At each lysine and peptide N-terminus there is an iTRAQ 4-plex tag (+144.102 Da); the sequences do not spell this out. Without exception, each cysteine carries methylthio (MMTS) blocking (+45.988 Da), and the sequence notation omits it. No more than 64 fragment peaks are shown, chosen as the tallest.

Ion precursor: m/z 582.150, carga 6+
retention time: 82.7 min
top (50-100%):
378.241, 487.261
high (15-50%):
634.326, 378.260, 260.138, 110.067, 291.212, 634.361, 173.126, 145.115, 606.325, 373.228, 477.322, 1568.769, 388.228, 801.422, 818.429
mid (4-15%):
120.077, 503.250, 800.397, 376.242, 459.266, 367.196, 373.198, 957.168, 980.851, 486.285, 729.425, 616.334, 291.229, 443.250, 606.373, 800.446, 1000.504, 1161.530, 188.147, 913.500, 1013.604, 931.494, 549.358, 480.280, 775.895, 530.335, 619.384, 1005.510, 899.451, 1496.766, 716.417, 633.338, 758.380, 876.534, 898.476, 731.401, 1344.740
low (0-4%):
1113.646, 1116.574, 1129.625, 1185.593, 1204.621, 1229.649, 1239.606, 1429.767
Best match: DLNFPSISLSENGLDKDLIDHSVAAAVSK
Probability correct: 90%
Chemical formula: C145[13C]9H251N38[15N]3O50
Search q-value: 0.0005
Precursor neutral mass: 3486.856 Da
Stretches of unproven order: L2-N3, P5-S6, S8-D20, S22-A24
Ions assigned: y2 = 378.241; b3 = 487.261; b4 = 634.326; b1 = 260.138; y1 = 291.212; y3 = 477.322; b6 = 818.429; b6-H2O = 800.397; a3 = 459.266; b24^3 = 957.168; b25^3 = 980.851; b8-H2O = 1000.504; b7-H2O = 913.500; y9 = 1013.604; b7 = 931.494; y4-H2O = 530.335; y5 = 619.384; y8 = 876.534; b20-NH3^2 = 1229.649

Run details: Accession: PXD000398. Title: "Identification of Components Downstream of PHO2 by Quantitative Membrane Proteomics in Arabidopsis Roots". Sample: Arabidopsis thaliana. Experimental condition: material: root; fraction: SCX fraction 48. The proteins underwent trypsin digestion. Instrument = TripleTOF 5600.